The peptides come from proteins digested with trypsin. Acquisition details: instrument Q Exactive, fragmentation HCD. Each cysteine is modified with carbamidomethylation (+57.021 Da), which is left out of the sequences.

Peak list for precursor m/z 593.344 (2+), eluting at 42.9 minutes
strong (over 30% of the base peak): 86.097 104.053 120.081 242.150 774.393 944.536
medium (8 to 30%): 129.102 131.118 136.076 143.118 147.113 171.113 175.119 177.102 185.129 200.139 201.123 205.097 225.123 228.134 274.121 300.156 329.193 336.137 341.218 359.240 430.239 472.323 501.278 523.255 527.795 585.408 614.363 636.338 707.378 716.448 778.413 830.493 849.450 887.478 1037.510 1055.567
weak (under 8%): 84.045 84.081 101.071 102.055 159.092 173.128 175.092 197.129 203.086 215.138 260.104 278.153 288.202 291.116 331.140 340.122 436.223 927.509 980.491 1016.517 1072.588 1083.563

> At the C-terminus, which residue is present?
Arginine [R].

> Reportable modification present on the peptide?
Nope.

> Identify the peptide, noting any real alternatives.
IQNNMIIALR, confident, 99%

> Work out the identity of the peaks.
175.119 → y1
288.202 → y2
359.240 → y3
472.323 → y4
585.408 → y5
716.448 → y6
830.493 → y7
944.536 → y8
1072.588 → y9
242.150 → b2
927.509 → y8-NH3
1055.567 → y9-NH3
225.123 → b2-NH3
84.045 → imm(Q-NH3)
86.097 → imm(L/I)
101.071 → imm(Q)
104.053 → imm(M)
Likely interfering peptide: FGMAAALSGTMK/2 at m/z 592.79, with y1 147.113, b2 205.097, y2 278.153, b3 336.137, y4 436.223, y5 523.255, y6 636.338, y7 707.378, y8 778.413, y9 849.450, y10 980.491, y11 1037.510